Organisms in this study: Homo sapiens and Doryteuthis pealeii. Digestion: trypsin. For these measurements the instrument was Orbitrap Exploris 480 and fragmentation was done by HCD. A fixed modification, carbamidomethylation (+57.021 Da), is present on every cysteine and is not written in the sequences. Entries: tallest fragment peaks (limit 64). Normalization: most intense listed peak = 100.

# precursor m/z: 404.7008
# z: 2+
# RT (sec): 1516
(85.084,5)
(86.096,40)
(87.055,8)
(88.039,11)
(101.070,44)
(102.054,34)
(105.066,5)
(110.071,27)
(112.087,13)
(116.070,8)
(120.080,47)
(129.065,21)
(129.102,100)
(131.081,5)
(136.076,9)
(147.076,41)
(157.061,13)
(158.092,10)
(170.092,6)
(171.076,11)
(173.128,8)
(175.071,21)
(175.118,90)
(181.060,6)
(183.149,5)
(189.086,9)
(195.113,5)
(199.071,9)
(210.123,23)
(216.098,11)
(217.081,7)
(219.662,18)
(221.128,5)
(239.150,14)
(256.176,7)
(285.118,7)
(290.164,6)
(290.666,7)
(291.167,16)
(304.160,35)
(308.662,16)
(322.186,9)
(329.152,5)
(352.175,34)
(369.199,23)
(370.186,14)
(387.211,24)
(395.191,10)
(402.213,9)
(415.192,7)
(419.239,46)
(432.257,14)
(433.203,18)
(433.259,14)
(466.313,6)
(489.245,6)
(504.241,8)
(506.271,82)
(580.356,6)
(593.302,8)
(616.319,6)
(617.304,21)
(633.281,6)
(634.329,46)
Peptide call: SSQSPFR
Certainty: 95%
Also possible: none found
Modifications: none
Intensity explained: 48%
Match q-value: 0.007
Interpreted peaks: {"Imm-Q": 101.07, "Imm-R-NH3": 112.09, "Imm-F": 120.08, "a2": 147.08, "b2-H2O": 157.06, "y1-NH3": 158.09, "b2": 175.07, "y1": 175.12, "int(SQ)": 216.10, "b3-H2O": 285.12, "y5-H2O 2+": 308.66, "y2": 322.19, "y6-H2O 2+": 352.18, "y3-NH3": 402.21, "y3": 419.24, "y4-NH3": 489.25, "y4": 506.27, "y5-H2O": 616.32, "y5-NH3": 617.30, "y5": 634.33}
Probable co-eluting peptide: VRPLNEAEER, charge 3, m/z 404.88; its peaks: b2 256.18, y2 304.16, y3 433.20, b4 466.31, y4 504.24, b5 580.36, y5 633.28